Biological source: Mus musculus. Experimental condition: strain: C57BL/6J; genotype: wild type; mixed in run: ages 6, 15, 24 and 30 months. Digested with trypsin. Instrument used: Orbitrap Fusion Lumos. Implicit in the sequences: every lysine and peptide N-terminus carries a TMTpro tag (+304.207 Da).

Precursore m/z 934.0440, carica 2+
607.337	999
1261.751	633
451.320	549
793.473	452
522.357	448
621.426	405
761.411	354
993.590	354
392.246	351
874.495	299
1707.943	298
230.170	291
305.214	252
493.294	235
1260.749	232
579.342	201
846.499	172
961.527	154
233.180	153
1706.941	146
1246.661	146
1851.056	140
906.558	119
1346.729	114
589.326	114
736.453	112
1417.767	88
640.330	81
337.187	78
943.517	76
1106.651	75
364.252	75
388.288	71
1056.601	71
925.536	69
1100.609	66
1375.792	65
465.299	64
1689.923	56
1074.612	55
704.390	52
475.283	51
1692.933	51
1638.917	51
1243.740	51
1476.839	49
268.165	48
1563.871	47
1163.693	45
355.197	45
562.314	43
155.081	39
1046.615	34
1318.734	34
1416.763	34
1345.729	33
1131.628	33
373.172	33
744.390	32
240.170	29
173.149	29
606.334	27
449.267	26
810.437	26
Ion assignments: y1 +K = 451.320 | y2 +A = 522.357 | y3 +V = 621.426 | y4 +D = 736.453 | y5 +G = 793.473 | y6 +I = 906.558 | y7 +S = 993.590 | y9 +GI = 1163.693 | y10 +P = 1260.749 | b1 +S = 392.246 | b2 +T = 493.294 | b3 +N = 607.337 | b4 +P = 704.390 | b5 +G = 761.411 | b6 +I = 874.495 | b7 +S = 961.527 | b8 +I = 1074.612 | b9 +G = 1131.628 | b10 +D = 1246.661 | b11 +V = 1345.729 | b12 +A = 1416.763 | b2-H2O = 475.283 | b3-H2O = 589.326 | b5-NH3 = 744.390 | b7-H2O = 943.517 | b8-H2O = 1056.601 | a1 = 364.252 | a2 = 465.299 | a3 = 579.342 | a6 = 846.499 | a8 = 1046.615 | p-NH3^2 = 925.536 | internal PG = 155.081 | internal PGI = 268.165 | internal PGIS = 355.197 | internal SIGD = 373.172 | tag ion = 305.214
Top hit: STNPGISIGDVAK
Estimated confidence: confident
Alternatives: -
Modifications: only the fixed ones
Precursor error: +1.4 ppm
Share of listed intensity explained: 71%
Backbone bonds with an ion: 12 of 12
From protein: High mobility group protein B3 (Hmgb3, O54879)
Residues: 113-125
Organism: Mus musculus
Residues the ladder does not order: none